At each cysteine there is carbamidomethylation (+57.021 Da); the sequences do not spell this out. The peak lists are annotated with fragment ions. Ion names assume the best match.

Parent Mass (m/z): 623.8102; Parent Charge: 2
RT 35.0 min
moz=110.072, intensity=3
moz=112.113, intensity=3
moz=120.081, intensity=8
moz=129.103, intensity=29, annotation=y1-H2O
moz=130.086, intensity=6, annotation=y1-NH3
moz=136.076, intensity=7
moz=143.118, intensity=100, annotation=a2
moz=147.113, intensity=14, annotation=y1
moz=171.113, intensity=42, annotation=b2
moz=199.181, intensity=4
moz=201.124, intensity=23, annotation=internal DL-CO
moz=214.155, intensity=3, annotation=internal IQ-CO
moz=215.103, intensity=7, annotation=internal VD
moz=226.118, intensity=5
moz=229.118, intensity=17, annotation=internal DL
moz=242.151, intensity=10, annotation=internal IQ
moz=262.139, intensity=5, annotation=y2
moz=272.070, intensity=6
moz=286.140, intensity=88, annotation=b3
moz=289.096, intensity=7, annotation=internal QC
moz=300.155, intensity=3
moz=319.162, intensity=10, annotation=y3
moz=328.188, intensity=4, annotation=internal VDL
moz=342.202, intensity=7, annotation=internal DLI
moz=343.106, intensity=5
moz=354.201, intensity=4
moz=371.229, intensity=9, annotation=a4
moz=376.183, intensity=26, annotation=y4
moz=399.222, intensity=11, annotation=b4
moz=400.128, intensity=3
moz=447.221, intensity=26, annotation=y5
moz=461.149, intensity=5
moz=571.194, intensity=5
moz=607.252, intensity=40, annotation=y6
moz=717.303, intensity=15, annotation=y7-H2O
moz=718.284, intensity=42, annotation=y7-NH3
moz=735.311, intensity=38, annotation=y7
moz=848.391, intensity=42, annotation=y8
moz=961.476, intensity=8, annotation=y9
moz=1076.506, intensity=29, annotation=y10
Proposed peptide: AVDLIQCAGGDK - firm
Share of listed intensity explained: 92%
Bonds covered: 10 of 11
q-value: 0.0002
Source protein: Arginine deiminase (arcA, S6A2A1)
Protein positions: 329-340
Residues the ladder does not order: A1-V2

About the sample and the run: Conditions of this sample: organism: Treponema pedis; material: cell pellet. Cleaved with trypsin. Spectra from Q Exactive.